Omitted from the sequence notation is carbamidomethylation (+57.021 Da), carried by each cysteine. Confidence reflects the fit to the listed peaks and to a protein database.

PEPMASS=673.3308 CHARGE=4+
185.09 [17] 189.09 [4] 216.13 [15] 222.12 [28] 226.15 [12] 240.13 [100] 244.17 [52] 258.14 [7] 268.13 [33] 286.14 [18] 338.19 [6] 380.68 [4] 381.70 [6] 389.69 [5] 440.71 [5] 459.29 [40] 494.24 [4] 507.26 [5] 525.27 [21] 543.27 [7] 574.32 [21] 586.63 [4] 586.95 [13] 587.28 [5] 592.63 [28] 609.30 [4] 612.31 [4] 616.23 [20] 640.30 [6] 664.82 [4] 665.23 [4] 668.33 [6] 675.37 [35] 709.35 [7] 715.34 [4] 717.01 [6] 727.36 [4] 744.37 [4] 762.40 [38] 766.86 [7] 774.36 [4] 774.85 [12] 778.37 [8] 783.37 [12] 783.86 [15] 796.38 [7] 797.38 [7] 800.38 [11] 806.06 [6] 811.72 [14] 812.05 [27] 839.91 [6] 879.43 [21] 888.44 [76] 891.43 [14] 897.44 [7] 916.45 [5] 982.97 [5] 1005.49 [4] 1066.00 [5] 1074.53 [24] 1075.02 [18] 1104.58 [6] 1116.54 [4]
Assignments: y2 244.17, y4 459.29, y5 574.32, y6 675.37, y6++ 338.19, y7 762.40, y7++ 381.70, y8 891.43, y9 1005.49, y14++ 783.37, y15++ 839.91, y16++ 888.44, y16+++ 592.63, y20++ 1074.53, y23+++ 811.72, b2 258.14, b5 543.27, b7 727.36, y2-H2O 226.15, y9-H2O++ 494.24, y14-H2O++ 774.36, y14-NH3++ 774.85, y16-H2O++ 879.43, y20-NH3++ 1066.00, y21-NH3++ 1116.54, b2-H2O 240.13, b5-H2O 525.27, b7-H2O 709.35, b8-H2O 796.38, b9-H2O 897.44, internal-PS 185.09, internal-ST 189.09, internal-SK 216.13, internal-PST-H2O 268.13, internal-PST 286.14, y23+++ isotope 812.05
Top candidate: EKPSTPSSTPLSKDETNESTDSKPK [very high, 99%]
Calculated mass: 2689.2930 Da | Error: +0.4 ppm | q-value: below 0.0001 | Source protein: MAP7 domain-containing protein (TRIADDRAFT_56993, B3RX48) | Observed mass: 2689.294 Da | Order not shown by the fragments: E1-K2, P3-T5, P6-S7, S8-T9, S12-T16, S22-K23, P24-K25

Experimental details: Sample source (organism): Trichoplax sp. H2. Conditions of this sample: material: whole animals. The proteins had been digested by trypsin. Which instrument and fragmentation? Q Exactive and HCD.